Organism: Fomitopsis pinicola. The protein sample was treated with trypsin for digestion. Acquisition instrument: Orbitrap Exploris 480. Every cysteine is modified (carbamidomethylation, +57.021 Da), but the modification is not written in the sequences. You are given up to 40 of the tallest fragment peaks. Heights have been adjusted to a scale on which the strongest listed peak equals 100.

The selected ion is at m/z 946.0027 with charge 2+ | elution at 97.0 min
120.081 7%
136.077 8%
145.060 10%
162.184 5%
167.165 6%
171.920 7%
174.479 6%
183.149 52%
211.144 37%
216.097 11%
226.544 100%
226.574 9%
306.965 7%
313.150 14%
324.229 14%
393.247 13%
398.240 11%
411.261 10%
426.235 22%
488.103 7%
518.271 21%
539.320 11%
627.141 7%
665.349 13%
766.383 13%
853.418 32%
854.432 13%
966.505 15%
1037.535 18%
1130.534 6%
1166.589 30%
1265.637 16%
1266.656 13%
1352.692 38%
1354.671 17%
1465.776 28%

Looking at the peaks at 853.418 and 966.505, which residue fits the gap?
The distance between the peaks is 113.087, which fits the residue mass of leucine or isoleucine (L/I), 113.084.

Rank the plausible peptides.
1) SGAPILSVEALSTFGWQK	confident

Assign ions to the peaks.
183.149 -> int(PI-CO), 1352.692 -> y12, 211.144 -> int(PI), 853.418 -> y7, 1166.589 -> y10, 1465.776 -> y13, 426.235 -> b5, 518.271 -> y4, 1037.535 -> y9, 1265.637 -> y11, 966.505 -> y8, 324.229 -> int(PIL), 313.150 -> b4, 766.383 -> y6, 665.349 -> y5, 539.320 -> b6, 216.097 -> b3, 398.240 -> a5, 411.261 -> int(PILS), 145.060 -> b2, 120.081 -> Imm-F

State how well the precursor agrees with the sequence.
Error in ppm: +1.1 (calculated m/z 946.0016).